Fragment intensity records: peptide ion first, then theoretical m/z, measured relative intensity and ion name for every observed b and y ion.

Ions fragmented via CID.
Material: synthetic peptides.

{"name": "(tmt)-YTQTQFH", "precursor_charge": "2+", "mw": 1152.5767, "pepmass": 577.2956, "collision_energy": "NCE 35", "peakList": [[303.145, 220, "y2"], [393.234, 50, "b1"], [431.204, 20, "y3"], [494.281, 50, "b2"], [532.251, 80, "y4"], [622.340, 140, "b3"], [723.387, 110, "b4"], [761.358, 30, "y6"], [851.446, 649, "b5"], [998.514, 999, "b6"]]}

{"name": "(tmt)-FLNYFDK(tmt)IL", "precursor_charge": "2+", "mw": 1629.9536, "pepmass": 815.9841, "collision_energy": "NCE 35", "peakList": [[377.239, 26, "b1"], [490.323, 51, "b2"], [514.305, 999, "y6 2+"], [571.326, 102, "y7 2+"], [602.444, 333, "y3"], [604.366, 51, "b3"], [693.895, 256, "b7 2+"], [717.471, 77, "y4"], [750.437, 230, "b8 2+"], [767.429, 51, "b4"], [864.539, 26, "y5"], [914.497, 26, "b5"], [1029.524, 256, "b6"], [1141.646, 26, "y7"]]}

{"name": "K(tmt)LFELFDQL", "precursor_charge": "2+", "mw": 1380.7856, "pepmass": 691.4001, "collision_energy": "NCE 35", "peakList": [[260.160, 40, "y2"], [374.234, 10, "b4 2+"], [375.187, 70, "y3"], [430.776, 70, "b5 2+"], [471.349, 70, "b2"], [504.310, 260, "b6 2+"], [522.256, 90, "y4"], [561.823, 190, "b7 2+"], [618.418, 110, "b3"], [625.853, 999, "b8 2+"], [635.340, 130, "y5"], [747.460, 160, "b4"], [764.383, 40, "y6"], [860.544, 290, "b5"], [911.451, 30, "y7"], [1007.613, 280, "b6"], [1122.640, 150, "b7"]]}

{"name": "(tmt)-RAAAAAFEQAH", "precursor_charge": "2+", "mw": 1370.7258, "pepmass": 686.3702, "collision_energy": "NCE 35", "peakList": [[227.114, 60, "y2"], [355.172, 40, "y3"], [371.232, 20, "b6 2+"], [386.271, 30, "b1"], [444.766, 40, "b7 2+"], [457.308, 10, "b2"], [484.215, 40, "y4"], [509.288, 210, "b8 2+"], [528.346, 40, "b3"], [573.317, 999, "b9 2+"], [599.383, 80, "b4"], [608.835, 959, "b10 2+"], [631.283, 70, "y5"], [670.420, 80, "b5"], [702.321, 40, "y6"], [741.457, 120, "b6"], [773.358, 30, "y7"], [844.395, 30, "y8"], [888.525, 110, "b7"], [915.432, 20, "y9"], [986.469, 50, "y10"], [1017.568, 280, "b8"], [1145.626, 190, "b9"], [1216.664, 649, "b10"]]}

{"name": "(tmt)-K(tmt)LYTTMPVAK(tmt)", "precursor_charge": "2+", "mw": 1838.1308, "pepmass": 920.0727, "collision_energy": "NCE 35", "peakList": [[376.276, 340, "y1"], [447.313, 320, "y2"], [488.789, 10, "y7 2+"], [533.339, 60, "b5 2+"], [546.381, 30, "y3"], [587.428, 500, "b1"], [598.859, 90, "b6 2+"], [626.862, 10, "y9 2+"], [643.434, 999, "y4"], [647.386, 10, "b7 2+"], [696.920, 100, "b8 2+"], [700.512, 290, "b2"], [732.438, 90, "b9 2+"], [774.474, 260, "y5"], [863.576, 290, "b3"], [875.522, 190, "y6"], [964.623, 190, "b4"], [976.570, 210, "y7"], [1065.671, 240, "b5"], [1139.633, 310, "y8"], [1196.711, 569, "b6"], [1252.717, 370, "y9"], [1293.764, 30, "b7"], [1392.833, 250, "b8"], [1463.870, 240, "b9"]]}

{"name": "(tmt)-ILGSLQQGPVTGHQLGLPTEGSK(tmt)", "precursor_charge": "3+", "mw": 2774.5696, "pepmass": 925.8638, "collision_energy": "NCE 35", "peakList": [[343.254, 111, "b1"], [713.476, 22, "b5"], [777.428, 22, "y13 2+"], [826.962, 22, "y14 2+"], [841.534, 44, "b6"], [875.488, 133, "y15 2+"], [903.999, 289, "y16 2+"], [908.518, 355, "b16 2+"], [960.556, 222, "y7"], [965.060, 999, "b17 2+"], [969.593, 289, "b7"], [1013.586, 44, "b18 2+"], [1017.578, 777, "y8"], [1026.615, 244, "b8"], [1032.058, 22, "y18 2+"], [1064.110, 44, "b19 2+"], [1088.600, 22, "y19 2+"], [1123.667, 22, "b9"], [1130.662, 511, "y9"], [1132.116, 200, "y20 2+"], [1157.142, 44, "b21 2+"], [1217.169, 44, "y22 2+"], [1222.736, 289, "b10"], [1258.720, 200, "y10"], [1323.783, 155, "b11"], [1380.805, 155, "b12"], [1395.779, 44, "y11"], [1452.801, 89, "y12"], [1517.864, 67, "b13"], [1553.849, 44, "y13"]]}

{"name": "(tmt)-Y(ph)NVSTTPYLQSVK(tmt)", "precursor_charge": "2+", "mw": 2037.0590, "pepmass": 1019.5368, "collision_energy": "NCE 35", "peakList": [[376.276, 340, "y1"], [473.200, 90, "b1"], [475.344, 110, "y2"], [562.376, 200, "y3"], [587.243, 190, "b2"], [686.311, 340, "b3"], [690.435, 160, "y4"], [726.419, 20, "y11 2+"], [773.343, 110, "b4"], [803.519, 170, "y5"], [874.391, 40, "b5"], [966.582, 290, "y6"], [975.439, 280, "b6"], [1063.635, 999, "y7"], [1072.491, 20, "b7"], [1164.683, 240, "y8"], [1235.555, 110, "b8"], [1265.730, 150, "y9"], [1348.639, 110, "b9"], [1352.762, 360, "y10"], [1451.831, 70, "y11"], [1476.697, 120, "b10"], [1563.729, 10, "b11"], [1565.874, 80, "y12"], [1662.798, 60, "b12"]]}

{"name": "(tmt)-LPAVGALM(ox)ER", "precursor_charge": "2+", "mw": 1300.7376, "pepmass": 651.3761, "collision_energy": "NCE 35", "peakList": [[343.254, 599, "b1"], [610.413, 133, "b4"], [851.555, 67, "b7"], [959.498, 999, "y9"]]}

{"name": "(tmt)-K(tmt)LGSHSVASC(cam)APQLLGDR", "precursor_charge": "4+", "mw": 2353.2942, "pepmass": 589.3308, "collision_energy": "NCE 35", "peakList": [[175.119, 21, "y1"], [230.629, 73, "y4 2+"], [290.146, 10, "y2"], [347.167, 177, "y3"], [351.201, 62, "y6 2+"], [356.890, 42, "b6 3+"], [389.913, 94, "b7 3+"], [399.727, 614, "y7 2+"], [413.592, 229, "b8 3+"], [422.786, 10, "b4 2+"], [435.246, 62, "y8 2+"], [442.603, 177, "b9 3+"], [460.251, 270, "y4"], [491.316, 73, "b5 2+"], [495.946, 260, "b10 3+"], [504.253, 94, "y14 3+"], [515.261, 62, "y9 2+"], [519.625, 562, "b11 3+"], [533.263, 73, "y15 3+"], [534.832, 104, "b6 2+"], [552.270, 94, "y16 3+"], [558.777, 135, "y10 2+"], [573.336, 343, "y5"], [594.663, 198, "b13 3+"], [619.885, 177, "b8 2+"], [632.357, 520, "b14 3+"], [643.830, 21, "y12 2+"], [663.401, 104, "b9 2+"], [670.052, 208, "b15 3+"], [687.346, 21, "y13 2+"], [689.059, 62, "b16 3+"], [700.512, 52, "b2"], [701.394, 83, "y6"], [727.401, 62, "b17 3+"], [743.416, 156, "b10 2+"], [757.534, 10, "b3"], [778.935, 999, "b11 2+"], [798.447, 739, "y7"], [799.391, 312, "y15 2+"], [844.566, 10, "b4"], [869.484, 83, "y8"], [891.490, 42, "b13 2+"], [948.032, 21, "b14 2+"], [1029.515, 21, "y9"], [1116.547, 31, "y10"], [1187.584, 21, "y11"]]}

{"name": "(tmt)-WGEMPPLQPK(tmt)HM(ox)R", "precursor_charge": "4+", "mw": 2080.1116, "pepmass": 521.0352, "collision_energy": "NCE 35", "peakList": [[230.110, 10, "y3 2+"], [416.250, 20, "b1"], [417.911, 10, "y8 3+"], [450.262, 999, "y9 3+"], [457.266, 110, "y5 2+"], [459.213, 10, "y3"], [473.271, 20, "b2"], [493.942, 60, "y10 3+"], [577.837, 50, "y7 2+"], [587.329, 10, "b11 3+"], [602.314, 200, "b3"], [626.363, 509, "y8 2+"], [636.341, 20, "b12 3+"], [674.890, 529, "y9 2+"], [733.354, 350, "b4"], [740.410, 20, "y10 2+"]]}

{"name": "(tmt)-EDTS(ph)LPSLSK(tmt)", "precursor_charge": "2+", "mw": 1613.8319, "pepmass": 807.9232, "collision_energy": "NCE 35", "peakList": [[359.213, 70, "b1"], [376.276, 210, "y1"], [463.308, 140, "y2"], [474.240, 330, "b2"], [520.783, 10, "y7 2+"], [571.307, 20, "y8 2+"], [575.287, 70, "b3"], [576.392, 70, "y3"], [663.424, 50, "y4"], [742.286, 120, "b4"], [760.477, 999, "y5"], [855.370, 50, "b5"], [873.561, 310, "y6"], [952.423, 10, "b6"], [1039.455, 10, "b7"], [1040.559, 50, "y7"], [1141.607, 140, "y8"], [1152.539, 10, "b8"], [1239.571, 70, "b9"], [1256.634, 30, "y9"]]}

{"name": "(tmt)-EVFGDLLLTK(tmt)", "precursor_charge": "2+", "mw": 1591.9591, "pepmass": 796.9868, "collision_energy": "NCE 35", "peakList": [[359.213, 350, "b1"], [376.276, 480, "y1"], [408.791, 30, "y5 2+"], [458.281, 280, "b2"], [466.305, 20, "y6 2+"], [477.323, 280, "y2"], [568.350, 50, "y8 2+"], [590.407, 310, "y3"], [605.350, 210, "b3"], [662.371, 140, "b4"], [703.492, 370, "y4"], [777.398, 999, "b5"], [816.576, 709, "y5"], [890.482, 260, "b6"], [931.603, 180, "y6"], [988.624, 230, "y7"], [1003.566, 460, "b7"], [1116.650, 230, "b8"], [1135.692, 390, "y8"], [1217.698, 110, "b9"], [1234.761, 170, "y9"]]}

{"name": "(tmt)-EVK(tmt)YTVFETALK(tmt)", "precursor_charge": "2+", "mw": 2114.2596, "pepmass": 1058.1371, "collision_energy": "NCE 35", "peakList": [[359.213, 93, "b1"], [376.276, 653, "y1"], [458.281, 160, "b2"], [489.360, 440, "y2"], [560.397, 200, "y3"], [569.339, 27, "y8 2+"], [589.863, 40, "b6 2+"], [650.871, 27, "y9 2+"], [661.445, 519, "y4"], [663.397, 93, "b7 2+"], [727.918, 200, "b8 2+"], [778.442, 839, "b9 2+"], [790.487, 186, "y5"], [813.961, 466, "b10 2+"], [815.539, 759, "b3"], [829.500, 440, "y10 2+"], [870.503, 626, "b11 2+"], [879.034, 999, "y11 2+"], [937.556, 493, "y6"], [978.602, 400, "b4"], [1036.624, 559, "y7"], [1079.650, 186, "b5"], [1137.672, 453, "y8"], [1178.719, 400, "b6"], [1300.735, 519, "y9"], [1325.787, 320, "b7"], [1454.830, 746, "b8"], [1555.877, 226, "b9"], [1626.914, 440, "b10"], [1657.993, 173, "y10"], [1739.998, 586, "b11"], [1757.061, 120, "y11"]]}

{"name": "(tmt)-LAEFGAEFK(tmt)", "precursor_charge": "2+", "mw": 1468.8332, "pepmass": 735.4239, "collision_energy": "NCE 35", "peakList": [[343.254, 390, "b1"], [376.276, 310, "y1"], [414.291, 350, "b2"], [523.344, 799, "y2"], [543.334, 999, "b3"], [652.387, 300, "y3"], [690.402, 440, "b4"], [723.424, 140, "y4"], [747.424, 150, "b5"], [780.445, 619, "y5"], [818.461, 280, "b6"], [927.514, 879, "y6"], [947.504, 669, "b7"], [1056.556, 370, "y7"], [1094.572, 200, "b8"], [1127.593, 729, "y8"]]}